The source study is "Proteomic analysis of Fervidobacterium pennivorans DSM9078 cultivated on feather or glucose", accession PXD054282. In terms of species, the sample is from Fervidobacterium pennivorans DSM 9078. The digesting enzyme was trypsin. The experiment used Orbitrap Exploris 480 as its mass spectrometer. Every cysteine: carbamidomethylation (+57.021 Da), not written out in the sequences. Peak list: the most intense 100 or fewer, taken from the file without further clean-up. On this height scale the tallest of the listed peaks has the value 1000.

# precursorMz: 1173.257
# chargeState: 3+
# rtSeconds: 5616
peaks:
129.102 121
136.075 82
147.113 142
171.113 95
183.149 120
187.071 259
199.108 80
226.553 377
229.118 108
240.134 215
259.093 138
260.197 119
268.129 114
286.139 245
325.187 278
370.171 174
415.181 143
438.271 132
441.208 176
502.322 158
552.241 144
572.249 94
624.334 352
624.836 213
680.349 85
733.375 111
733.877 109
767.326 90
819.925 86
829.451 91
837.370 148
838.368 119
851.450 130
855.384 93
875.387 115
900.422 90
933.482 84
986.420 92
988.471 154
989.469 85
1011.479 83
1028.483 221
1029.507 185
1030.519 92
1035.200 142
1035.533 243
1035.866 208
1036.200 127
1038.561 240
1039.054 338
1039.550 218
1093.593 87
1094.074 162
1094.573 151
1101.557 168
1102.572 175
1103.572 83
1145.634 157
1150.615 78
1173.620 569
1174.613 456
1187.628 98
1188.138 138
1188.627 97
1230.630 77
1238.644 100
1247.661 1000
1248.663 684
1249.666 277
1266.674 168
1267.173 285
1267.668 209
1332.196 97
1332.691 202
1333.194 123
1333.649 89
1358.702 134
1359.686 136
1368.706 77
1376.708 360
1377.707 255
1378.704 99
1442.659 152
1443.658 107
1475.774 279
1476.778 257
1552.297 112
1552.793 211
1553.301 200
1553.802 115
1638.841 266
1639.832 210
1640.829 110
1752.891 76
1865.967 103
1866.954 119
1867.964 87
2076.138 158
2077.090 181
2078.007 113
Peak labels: 1247.66 y11 | 1248.66 y11 13C | 1376.71 y12 | 624.33 y11 2+ | 1039.05 y18 2+ 13C | 1267.17 y23 2+ 13C | 1475.77 y13 | 325.19 int. PIN | 1249.67 y11 13C2 | 1638.84 y14 | 187.07 b2 | 1476.78 y13 13C | 1377.71 y12 13C | 286.14 b3 | 1038.56 y18 2+ | 1039.55 y18 2+ 13C2 | 624.84 y11 2+ 13C | 1552.79 y29 2+ 13C | 1639.83 y14 13C | 1267.67 y23 2+ 13C2 | 1332.69 y24 2+ 13C | 1553.30 y29 2+ 13C2 | 441.21 int. PTGNA | 1102.57 y19 2+ | 370.17 int. PTGN | 1266.67 y23 2+ | 1094.07 y19-NH3 2+ | 502.32 y4 | 2076.14 y18 | 1442.66 b15 | 1094.57 y19-NH3 2+ 13C | 837.37 b9-H2O | 415.18 b4 | 147.11 y1 | 1188.14 y21 2+ 13C | 1359.69 y12-NH3 | 1358.70 y12-H2O | 438.27 int. PINL | 851.45 y7 | 1333.19 y24 2+ 13C2 | 129.10 y1-H2O | 838.37 b9-H2O 13C | 260.20 y2 | 1553.80 y29 2+ 13C3 | 268.13 b3-H2O | 1552.30 y29 2+ | 1640.83 y14 13C2 | 229.12 int. VE | 1443.66 b15 13C | 1865.97 y16 | 1378.70 y12 13C2 | 1187.63 y21 2+ | 1332.20 y24 2+ | 171.11 int. GI | 572.25 int. PTGNAM | 855.38 b9 | 986.42 b10 | 767.33 b8-NH3 | 1093.59 y9 | 819.93 y14 2+ | 680.35 y12-NH3 2+ | 933.48 y16 2+ | 136.08 Y immonium | 199.11 int. PT | 1150.62 y10 | 1230.63 y11-NH3
ID: EGVEPTGNAMGTGIQPINLYVEPGNKSFDELLK, probability 99%
Modifications: none
Formula: C155H245N39O52S
Monoisotopic mass: 3516.7447 Da
Matched intensity: 69%
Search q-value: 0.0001
Source protein: Zn-dependent protease-like protein (Ferpe_1908, H9UEL4)
Location: 315-347
Observed mass: 3516.749 Da